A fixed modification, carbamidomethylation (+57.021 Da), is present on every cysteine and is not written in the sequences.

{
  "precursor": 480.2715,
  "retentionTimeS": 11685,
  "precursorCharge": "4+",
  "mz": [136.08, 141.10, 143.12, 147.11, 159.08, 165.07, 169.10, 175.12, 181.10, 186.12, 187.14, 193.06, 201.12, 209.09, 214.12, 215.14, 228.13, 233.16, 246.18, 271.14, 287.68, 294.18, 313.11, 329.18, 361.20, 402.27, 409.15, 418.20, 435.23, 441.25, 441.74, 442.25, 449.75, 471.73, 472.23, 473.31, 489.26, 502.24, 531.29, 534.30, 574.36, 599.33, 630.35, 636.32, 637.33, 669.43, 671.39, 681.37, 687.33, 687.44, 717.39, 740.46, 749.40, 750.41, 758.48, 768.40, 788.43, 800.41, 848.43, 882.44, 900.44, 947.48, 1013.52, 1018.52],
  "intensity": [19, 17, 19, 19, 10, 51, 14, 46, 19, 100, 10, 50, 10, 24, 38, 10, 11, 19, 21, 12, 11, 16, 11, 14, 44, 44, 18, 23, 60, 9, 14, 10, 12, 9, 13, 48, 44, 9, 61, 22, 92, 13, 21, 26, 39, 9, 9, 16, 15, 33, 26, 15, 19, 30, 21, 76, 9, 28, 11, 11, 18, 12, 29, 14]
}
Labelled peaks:
mz,ion
147.11,y1
186.12,a2
214.12,b2
228.13,internal GIG
246.18,y2
271.14,b3
287.68,y6²⁺
329.18,internal TAGV
402.27,y4
441.25,b5
473.31,y5
574.36,y6
669.43,y7-H2O
687.44,y7
740.46,y8-H2O
758.48,y8
900.44,b9
1013.52,b10
Best candidate: NVGIGKDDTLFALTAGVVK [99%]
Mods: none
Calculated monoisotopic mass: 1917.0571 Da
Bonds covered: 12 of 18
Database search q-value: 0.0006
Measured neutral mass: 1917.057 Da

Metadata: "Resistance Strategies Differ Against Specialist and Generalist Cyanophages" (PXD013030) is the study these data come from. Protein digestion was performed with trypsin. Measured on Q Exactive (HCD).